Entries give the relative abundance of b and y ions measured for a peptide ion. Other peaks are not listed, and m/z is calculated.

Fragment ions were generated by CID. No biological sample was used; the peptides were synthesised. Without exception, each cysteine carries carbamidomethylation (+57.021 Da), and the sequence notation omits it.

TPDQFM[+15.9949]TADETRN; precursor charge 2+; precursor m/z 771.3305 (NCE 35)
705.304/100 [b12++];705.316/100 [y6];806.364/81 [y7];720.807/75 [y12++];1100.468/65 [y9];
634.279/56 [y5];953.399/54 [y8];519.252/50 [y4];390.210/43 [y3];1023.409/35 [b9];
442.193/21 [b4];1228.526/20 [y10];589.262/19 [b5];1152.451/17 [b10];1343.553/16 [y11];
672.280/14 [y11++];736.297/14 [b6];314.135/10 [b3];908.382/9 [b8];614.767/8 [y10++];
289.162/6 [y2];837.345/6 [b7];1253.499/5 [b11];550.737/4 [y9++];477.203/1 [y8++];
1409.600/1 [b12]

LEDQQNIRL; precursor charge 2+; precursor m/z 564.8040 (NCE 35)
499.257/100 [b8++];886.474/82 [y7];288.203/72 [y2];508.262/40 [y8++];515.330/34 [y4];
243.134/34 [b2];643.389/29 [y5];841.405/25 [b7];443.741/22 [y7++];401.287/22 [y3];
486.219/19 [b4];771.447/17 [y6];358.161/11 [b3];614.278/7 [b5];728.321/7 [b6];
386.227/5 [y6++];1015.517/4 [y8];997.506/3 [b8];322.198/1 [y5++];258.169/1 [y4++]

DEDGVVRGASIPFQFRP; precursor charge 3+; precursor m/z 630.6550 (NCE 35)
791.420/100 [y6];396.214/92 [y6++];550.273/59 [b11++];887.947/53 [b16++];887.965/53 [y16++];
1099.538/30 [b11];823.444/23 [y15++];687.886/18 [y12++];598.799/13 [b12++];547.299/10 [y4];
765.931/9 [y14++];694.367/8 [y5];493.731/7 [b10++];986.454/6 [b10];452.756/6 [y7++];
245.077/5 [b2];516.194/5 [b5];419.240/5 [y3];450.215/5 [b9++];615.262/4 [b6];
809.897/3 [b15++];991.536/3 [y8];736.362/3 [b14++];737.420/3 [y13++];672.333/3 [b13++];
272.172/2 [y2];904.504/2 [y7];638.352/2 [y11++];899.422/2 [b9];360.104/2 [b3];
560.301/2 [y10++];496.272/2 [y8++];828.385/2 [b8];386.185/1 [b7++];771.363/1 [b7];
417.125/1 [b4];274.153/1 [y4++];1119.595/1 [y10];531.790/1 [y9++];1062.573/1 [y9];
414.696/1 [b8++]

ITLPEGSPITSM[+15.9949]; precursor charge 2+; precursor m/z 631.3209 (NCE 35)
564.270/100 [y5];698.372/75 [b7];908.509/20 [b9];934.419/18 [y9];354.133/11 [y3];
1096.589/11 [b11];554.318/9 [b5];708.323/9 [y7];1009.556/9 [b10];253.085/7 [y2];
611.340/7 [b6];651.302/4 [y6];467.217/2 [y4];837.366/2 [y8];1047.503/2 [y10];
328.223/1 [b3];215.139/1 [b2];795.425/1 [b8];425.276/1 [b4]

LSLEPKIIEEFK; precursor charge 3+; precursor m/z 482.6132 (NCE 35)
623.358/100 [y10++];666.874/54 [y11++];502.295/22 [y8++];201.123/8 [b2];566.816/7 [y9++];
443.250/3 [b4];552.266/3 [y4];665.350/2 [y5];294.181/2 [y2];389.721/2 [y6++];
423.224/1 [y3];778.435/1 [y6];650.363/1 [b11++];453.768/1 [y7++];576.829/1 [b10++];
781.482/1 [b7];447.787/1 [b8++];1003.582/1 [y8];314.207/1 [b3];391.245/1 [b7++];
333.179/1 [y5++];512.308/1 [b9++];894.566/1 [b8];540.303/1 [b5];1152.651/1 [b10];
1023.608/1 [b9];147.113/1 [y1];212.116/1 [y3++]

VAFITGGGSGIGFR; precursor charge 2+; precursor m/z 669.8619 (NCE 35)
908.458/100 [y10];807.411/89 [y9];584.809/49 [y12++];750.389/32 [y8];379.209/31 [y3];
960.515/23 [b11];318.181/21 [b3];549.314/20 [y5];1021.543/18 [y11];693.368/17 [y7];
532.313/15 [b5];431.265/14 [b4];589.334/14 [b6];636.346/11 [y6];790.409/10 [b9];
646.356/8 [b7];322.187/7 [y2];703.377/6 [b8];1017.536/6 [b12];492.293/6 [y4];
1168.611/5 [y12];1164.605/5 [b13];847.431/4 [b10];511.275/4 [y11++];620.328/3 [y13++];
454.733/3 [y10++];404.209/3 [y9++];1239.648/1 [y13];347.188/1 [y7++]

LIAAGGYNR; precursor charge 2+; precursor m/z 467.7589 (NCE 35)
708.342/100 [y7];566.268/57 [y5];227.175/47 [b2];637.305/33 [y6];298.213/22 [b3];
369.250/21 [b4];509.247/14 [y4];426.271/7 [b5];452.225/4 [y3];289.162/2 [y2];
483.293/2 [b6];821.426/2 [y8];646.356/1 [b7];760.399/1 [b8];319.156/1 [y6++];
283.638/1 [y5++]

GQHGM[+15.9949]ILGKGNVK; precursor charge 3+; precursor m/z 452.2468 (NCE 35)
585.327/100 [y11++];516.797/46 [y10++];602.362/16 [y6];186.087/10 [b2];604.814/7 [b12++];
323.146/6 [b3];640.287/6 [b6];417.246/5 [y4];753.371/3 [b7];527.203/3 [b5];
555.280/3 [b11++];414.769/3 [y8++];715.446/3 [y7];545.341/2 [y5];301.685/2 [y6++];
377.189/2 [b7++];358.227/2 [y7++];147.113/2 [y1];320.647/2 [b6++];380.168/1 [b4];
469.747/1 [b9++];488.286/1 [y9++];498.258/1 [b10++];810.393/1 [b8];360.224/1 [y3];
273.174/1 [y5++];828.530/1 [y8];975.566/1 [y9];246.181/1 [y2];209.126/1 [y4++];
1032.587/1 [y10];649.356/1 [y12++];938.488/1 [b9];1109.552/1 [b11];995.509/1 [b10]

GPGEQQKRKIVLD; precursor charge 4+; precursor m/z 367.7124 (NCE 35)
438.589/100 [y11+++];445.602/23 [b12+++];470.940/10 [y12+++];436.290/7 [y7++];134.045/5 [y1];
155.081/4 [b2];564.348/2 [y9++];407.907/1 [b11+++];611.357/1 [b11++];376.568/1 [y9+++];
500.319/1 [y8++];247.129/1 [y2];346.197/1 [y3];419.582/1 [y10+++];341.146/1 [b4];
459.281/1 [y4];333.882/1 [y8+++];294.192/1 [y5++];294.491/1 [b8+++];212.103/1 [b3];
337.189/1 [b9+++];505.281/1 [b9++];597.263/1 [b6];248.497/1 [y6+++];372.242/1 [y6++];
291.196/1 [y7+++];657.380/1 [y11++];469.204/1 [b5];587.376/1 [y5];628.870/1 [y10++];
725.358/1 [b7]

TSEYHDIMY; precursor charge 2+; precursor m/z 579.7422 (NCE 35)
977.403/100 [b8];846.363/47 [b7];182.081/23 [y1];313.122/22 [y2];489.205/18 [b8++];
970.398/7 [y7];841.355/3 [y6];733.279/3 [b6];423.685/2 [b7++];618.252/2 [b5];
678.292/1 [y5];189.087/1 [b2];485.702/1 [y7++];541.233/1 [y4];1057.430/1 [y8];
426.206/1 [y3];481.193/1 [b4];529.218/1 [y8++];318.130/1 [b3];367.143/1 [b6++];
421.181/1 [y6++]

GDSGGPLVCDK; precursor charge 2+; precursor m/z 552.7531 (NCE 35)
422.170/100 [y3];466.729/71 [y9++];731.376/57 [y6];683.336/52 [b8];521.239/33 [y4];
788.397/28 [y7];845.419/20 [y8];374.131/15 [b5];584.267/14 [b7];423.213/12 [y8++];
843.367/11 [b9];932.451/11 [y9];366.191/10 [y6++];262.140/9 [y2];958.393/6 [b10];
260.088/6 [b3];394.702/4 [y7++];317.109/4 [b4];524.242/3 [y10++];634.323/2 [y5];
173.056/2 [b2];471.183/1 [b6]

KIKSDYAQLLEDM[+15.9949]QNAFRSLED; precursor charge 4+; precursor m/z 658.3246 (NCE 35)
833.085/100 [b21+++];622.308/52 [b16+++];723.365/23 [b18+++];766.373/20 [y6];752.376/17 [b19+++];
580.837/14 [b10++];790.070/11 [b20+++];837.410/10 [y7];613.777/9 [y10++];840.419/9 [b14++];
619.305/9 [y5];560.615/9 [b14+++];524.295/8 [b9++];776.390/8 [b13++];932.959/7 [b16++];
645.359/7 [b11++];517.929/7 [b13+++];897.441/6 [b15++];792.354/5 [y13++];702.872/5 [b12++];
934.499/4 [b8];540.259/4 [y9++];263.087/4 [y2];951.453/4 [y8];572.340/3 [b5];
467.753/3 [b8++];463.203/3 [y4];671.291/3 [y11++];671.331/3 [b17+++];834.732/3 [y21+++];
476.230/2 [y8++];735.404/2 [b6];735.812/2 [y12++];383.690/2 [y6++];1006.493/2 [b17++];
419.209/2 [y7++];806.441/2 [b7];468.917/1 [b12+++];912.925/1 [y15++];376.171/1 [y3];
1128.060/1 [b19++];245.806/1 [b6+++];242.186/1 [b2];1084.544/1 [b18++];430.575/1 [b11+++];
229.160/1 [b4++];457.313/1 [b4];370.281/1 [b3];1079.512/1 [y9];1047.583/1 [b9];
1184.602/1 [b20++];387.561/1 [b10+++];948.444/1 [y16++];368.205/1 [b6++];312.171/1 [b8+++];
269.485/1 [b7+++];1087.489/1 [y18++];1160.667/1 [b10];310.156/1 [y5++];349.866/1 [b9+++];
1289.710/1 [b11];191.452/1 [b5+++];1341.574/1 [y11];1404.737/1 [b12];1226.547/1 [y10];
1249.123/1 [b21++];1583.701/1 [y13]

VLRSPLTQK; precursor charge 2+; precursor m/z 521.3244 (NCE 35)
895.536/100 [b8];666.430/99 [b6];767.477/92 [b7];456.293/37 [b4];376.219/35 [y3];
369.261/25 [b3];673.388/24 [y6];384.242/21 [b7++];489.303/19 [y4];471.790/17 [y8++];
448.272/16 [b8++];275.171/16 [y2];553.346/15 [b5];586.356/15 [y5];277.176/13 [b5++];
829.489/9 [y7];213.160/8 [b2];333.719/8 [b6++];415.248/7 [y7++];245.155/2 [y4++];
147.113/1 [y1];942.573/1 [y8];337.198/1 [y6++]